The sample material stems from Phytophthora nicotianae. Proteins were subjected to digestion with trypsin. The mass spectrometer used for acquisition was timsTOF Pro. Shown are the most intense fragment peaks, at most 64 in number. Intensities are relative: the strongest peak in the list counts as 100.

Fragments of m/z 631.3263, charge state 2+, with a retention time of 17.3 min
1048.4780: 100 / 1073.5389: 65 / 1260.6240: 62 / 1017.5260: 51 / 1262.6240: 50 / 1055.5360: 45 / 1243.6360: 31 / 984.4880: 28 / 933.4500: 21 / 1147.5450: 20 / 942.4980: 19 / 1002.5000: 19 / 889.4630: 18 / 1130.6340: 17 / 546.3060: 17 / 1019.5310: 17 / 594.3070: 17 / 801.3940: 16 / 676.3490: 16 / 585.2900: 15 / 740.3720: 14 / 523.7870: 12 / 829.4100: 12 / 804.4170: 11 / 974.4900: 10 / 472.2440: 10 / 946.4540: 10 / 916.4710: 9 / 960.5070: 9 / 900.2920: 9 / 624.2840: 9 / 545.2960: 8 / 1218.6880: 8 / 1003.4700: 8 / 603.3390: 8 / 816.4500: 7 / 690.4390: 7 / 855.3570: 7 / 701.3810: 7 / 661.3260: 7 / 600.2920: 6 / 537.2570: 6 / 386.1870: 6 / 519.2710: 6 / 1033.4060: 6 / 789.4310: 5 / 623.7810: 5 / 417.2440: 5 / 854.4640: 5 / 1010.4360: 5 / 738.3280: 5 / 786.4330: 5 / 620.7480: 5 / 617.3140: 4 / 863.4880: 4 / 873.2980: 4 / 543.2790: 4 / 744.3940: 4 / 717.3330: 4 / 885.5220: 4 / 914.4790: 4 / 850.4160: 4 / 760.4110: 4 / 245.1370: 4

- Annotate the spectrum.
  [(1073.5389, "b(11)"), (1017.5260, "y(11)"), (1055.5360, "b(11)-18"), (984.4880, "b(10)-18"), (942.4980, "y(10)-18"), (1002.5000, "b(10)"), (889.4630, "y(9)"), (585.2900, "internal PSESAL"), (472.2440, "y(10)-17(2+)"), (960.5070, "y(10)"), (786.4330, "b(8)"), (245.1370, "b(2)")]

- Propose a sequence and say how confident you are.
  MLGATKPSESALG
Confidence: 99%

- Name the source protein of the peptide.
  Nucleoside diphosphate kinase (AM587_10009963, W2IY18), residues 89 to 101.

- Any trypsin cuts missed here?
  No site was missed.

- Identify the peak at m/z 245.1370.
  The ion at m/z 245.1370 is b(2), corresponding to the first 2 residues (ML), charge 1+.